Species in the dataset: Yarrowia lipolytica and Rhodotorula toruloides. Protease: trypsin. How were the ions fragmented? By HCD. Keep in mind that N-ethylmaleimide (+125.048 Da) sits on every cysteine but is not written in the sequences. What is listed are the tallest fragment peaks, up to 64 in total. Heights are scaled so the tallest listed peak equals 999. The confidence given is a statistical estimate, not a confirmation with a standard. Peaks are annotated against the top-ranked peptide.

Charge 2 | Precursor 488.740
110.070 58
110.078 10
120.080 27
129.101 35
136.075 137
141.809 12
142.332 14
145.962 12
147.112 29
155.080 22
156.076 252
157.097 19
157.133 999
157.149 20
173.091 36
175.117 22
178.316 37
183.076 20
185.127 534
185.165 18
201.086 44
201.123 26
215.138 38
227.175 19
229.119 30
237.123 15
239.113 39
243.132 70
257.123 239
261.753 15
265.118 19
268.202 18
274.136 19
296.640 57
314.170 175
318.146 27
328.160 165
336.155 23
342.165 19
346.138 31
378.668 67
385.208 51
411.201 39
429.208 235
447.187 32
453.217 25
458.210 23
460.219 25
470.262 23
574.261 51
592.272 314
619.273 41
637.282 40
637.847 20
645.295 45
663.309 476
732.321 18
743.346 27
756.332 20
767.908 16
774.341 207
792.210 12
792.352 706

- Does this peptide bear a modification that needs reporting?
  No, there is none to report.

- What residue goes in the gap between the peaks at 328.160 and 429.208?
  Observed 101.048, residue mass 101.048, matched to threonine (T).

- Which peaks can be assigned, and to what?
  {"y1 +H": 156.08, "y2 +T": 257.12, "y3 +A": 328.16, "y4 +T": 429.21, "y5 +Y": 592.27, "y5++": 296.64, "y6 +A": 663.31, "y7 +E": 792.35, "y8++ +L": 453.22, "b2 +AL": 185.13, "b3 +E": 314.17, "b4 +A": 385.21, "y2-H2O": 239.11, "y4-H2O": 411.20, "y5-H2O": 574.26, "y6-H2O": 645.30, "y7-H2O": 774.34, "a2": 157.13, "TA-H2O internal": 155.08, "TA internal": 173.09, "EA-H2O internal": 183.08, "EA internal": 201.09, "LE-CO internal": 215.14, "YT-CO internal": 237.12, "LE internal": 243.13, "YT internal": 265.12, "TAT internal": 274.14, "AYT-H2O internal": 318.15, "AYT internal": 336.16, "H immonium": 110.07, "Y immonium": 136.08}

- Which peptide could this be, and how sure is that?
    ALEAYTATH (99%)

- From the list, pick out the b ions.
  b2, b3 and b4.